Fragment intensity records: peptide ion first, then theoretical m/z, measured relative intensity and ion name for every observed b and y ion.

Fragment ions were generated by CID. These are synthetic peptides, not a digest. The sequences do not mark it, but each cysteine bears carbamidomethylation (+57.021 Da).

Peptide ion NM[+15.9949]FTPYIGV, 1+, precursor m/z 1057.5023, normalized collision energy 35
409.154 22 b3
451.255 4 y4
510.202 127 b4
548.308 645 y5
607.254 5 b5
649.356 78 y6
770.318 123 b6
796.424 45 y7
883.402 999 b7
940.423 132 b8
943.459 19 y8

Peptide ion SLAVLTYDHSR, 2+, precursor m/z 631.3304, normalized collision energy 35
175.119 1 y1
201.123 110 b2
262.151 45 y2
272.160 288 b3
339.154 7 y5^2
371.229 185 b4
389.678 39 y6^2
399.210 168 y3
446.220 125 y7^2
484.313 89 b5
495.754 248 y8^2
500.759 5 b9^2
514.237 170 y4
531.272 522 y9^2
585.361 49 b6
587.814 35 y10^2
677.300 433 y5
748.424 11 b7
778.348 999 y6
863.451 28 b8
891.432 927 y7
990.500 157 y8
1000.510 57 b9
1061.537 133 y9
1087.542 27 b10

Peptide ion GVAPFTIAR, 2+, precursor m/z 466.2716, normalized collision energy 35
157.097 77 b2
175.119 13 y1
228.134 178 b3
246.156 30 y2
304.182 6 y5^2
325.187 8 b4
352.708 999 y6^2
359.240 22 y3
388.227 761 y7^2
460.288 24 y4
472.255 7 b5
573.303 14 b6
607.356 20 y5
686.387 22 b7
704.409 503 y6
757.424 10 b8
775.446 168 y7

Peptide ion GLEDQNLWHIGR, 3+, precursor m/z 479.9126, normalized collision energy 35
171.113 78 b2
173.116 1 y3^2
175.119 1 y1
232.140 3 y2
241.645 9 y4^2
300.155 18 b3
334.685 29 y5^2
345.224 6 y3
391.227 27 y6^2
415.182 12 b4
448.248 40 y7^2
482.283 1 y4
512.278 32 y8^2
543.241 5 b5
547.257 2 b9^2
569.791 173 y9^2
603.799 1 b10^2
632.309 1 b11^2
634.313 999 y10^2
657.284 4 b6
668.363 7 y5
770.368 3 b7
781.447 1 y6
895.490 1 y7
956.447 1 b8

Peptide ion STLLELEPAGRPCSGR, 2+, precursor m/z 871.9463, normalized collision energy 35
302.171 39 b3
319.172 28 y3
415.255 42 b4
479.203 999 y4
479.238 999 y9^2
543.759 41 y10^2
544.298 140 b5
576.256 769 y5
584.322 26 b11^2
600.301 750 y11^2
657.382 71 b6
664.822 78 y12^2
721.364 181 y13^2
732.357 65 y6
756.380 618 b14^2
777.906 133 y14^2
786.424 212 b7
789.378 119 y7
828.430 192 y15^2
860.416 30 y8
883.477 22 b8
954.514 32 b9
957.468 604 y9
1011.536 36 b10
1086.511 83 y10
1167.637 474 b11
1199.595 78 y11
1264.690 44 b12
1328.638 65 y12
1424.720 91 b13
1441.722 16 y13
1511.752 15 b14
1554.806 7 y14
1568.774 76 b15

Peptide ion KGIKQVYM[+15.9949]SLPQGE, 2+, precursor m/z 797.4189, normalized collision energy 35
299.208 10 b3
333.140 14 y3
409.250 3 b7^2
427.303 29 b4
430.193 678 y4
526.284 12 b9^2
543.277 38 y5
555.361 11 b5
582.826 24 b10^2
630.309 22 y6
631.352 30 b11^2
648.319 3 y11^2
654.430 92 b6
695.382 129 b12^2
704.861 4 y12^2
723.892 131 b13^2
733.371 30 y13^2
777.345 23 y7
817.493 53 b7
940.408 52 y8
964.528 74 b8
1039.476 11 y9
1051.560 37 b9
1164.645 999 b10
1167.535 22 y10
1261.697 13 b11
1295.630 12 y11
1389.756 1 b12
1408.714 3 y12
1446.777 1 b13
1465.736 19 y13

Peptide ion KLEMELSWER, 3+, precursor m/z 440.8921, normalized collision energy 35
175.119 49 y1
186.118 10 b3^2
242.186 28 b2
245.624 195 y3^2
289.140 562 y4^2
304.162 254 y2
316.160 94 b5^2
345.682 367 y5^2
371.229 61 b3
372.702 457 b6^2
410.203 68 y6^2
416.218 999 b7^2
475.724 40 y7^2
490.241 689 y3
502.269 119 b4
509.257 151 b8^2
540.245 55 y8^2
573.779 84 b9^2
577.273 823 y4
596.787 39 y9^2
631.312 718 b5
690.357 103 y5
744.396 341 b6
819.400 3 y6
831.428 127 b7
950.440 1 y7
1017.507 2 b8

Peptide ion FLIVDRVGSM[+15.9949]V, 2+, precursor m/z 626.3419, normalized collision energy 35
261.160 469 b2
265.122 69 y2
332.676 1 y6^2
352.154 140 y3
374.244 295 b3
390.189 1 y7^2
409.175 192 y4
439.724 10 y8^2
450.769 1 b8^2
473.312 127 b4
494.285 22 b9^2
496.266 223 y9^2
508.244 178 y5
552.808 33 y10^2
567.802 441 b10^2
588.339 80 b5
664.345 144 y6
744.440 234 b6
779.372 671 y7
843.509 551 b7
878.440 999 y8
900.530 311 b8
987.562 119 b9
991.524 795 y9
1104.608 12 y10
1134.598 18 b10